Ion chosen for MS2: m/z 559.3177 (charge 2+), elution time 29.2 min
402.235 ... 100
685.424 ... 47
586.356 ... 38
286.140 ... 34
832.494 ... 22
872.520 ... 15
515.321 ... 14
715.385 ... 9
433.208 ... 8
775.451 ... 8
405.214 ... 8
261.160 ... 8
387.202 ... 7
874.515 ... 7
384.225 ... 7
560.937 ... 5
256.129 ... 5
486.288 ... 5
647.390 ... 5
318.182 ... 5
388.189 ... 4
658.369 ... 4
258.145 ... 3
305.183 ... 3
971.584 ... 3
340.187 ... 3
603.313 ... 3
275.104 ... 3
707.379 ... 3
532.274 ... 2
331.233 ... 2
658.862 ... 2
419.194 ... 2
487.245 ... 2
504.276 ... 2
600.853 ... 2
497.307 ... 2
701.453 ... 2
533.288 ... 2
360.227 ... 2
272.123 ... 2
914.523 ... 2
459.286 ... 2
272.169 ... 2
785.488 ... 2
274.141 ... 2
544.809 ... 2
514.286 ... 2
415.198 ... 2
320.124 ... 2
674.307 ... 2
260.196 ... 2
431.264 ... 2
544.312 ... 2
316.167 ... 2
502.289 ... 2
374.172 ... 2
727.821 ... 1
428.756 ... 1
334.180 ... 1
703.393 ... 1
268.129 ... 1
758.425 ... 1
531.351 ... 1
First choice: GDLFVAIPGTK 99%
PTMs: none | Error: +2.6 ppm | Share of listed intensity explained: 71% | Bonds covered: 6 of 10 | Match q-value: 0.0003 | Protein: UDP-N-acetylmuramoyl-L-alanyl-D-glutamate--2,6-diaminopimelate ligase (murE, Q1D0S5) | Neutral mass: 1116.621 Da
What each peak is:
256.129 internal PGT
258.145 a(3)
261.160 internal LF
268.129 b(3)-H2O
286.140 b(3)
305.183 y(3)
318.182 internal FVA
360.227 internal LFV
384.225 y(4)-H2O
402.235 y(4)
405.214 a(4)
415.198 b(4)-H2O
431.264 internal LFVA
433.208 b(4)
497.307 y(5)-H2O
515.321 y(5)
532.274 b(5)
586.356 y(6)
603.313 b(6)
685.424 y(7)
832.494 y(8)

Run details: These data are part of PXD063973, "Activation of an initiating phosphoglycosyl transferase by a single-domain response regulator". The sample was prepared from Myxococcus xanthus DK 1622. The sample: strain: DK1622 background; material: cells. The digestion used trypsin. Run on Orbitrap Exploris 480, fragmented with HCD.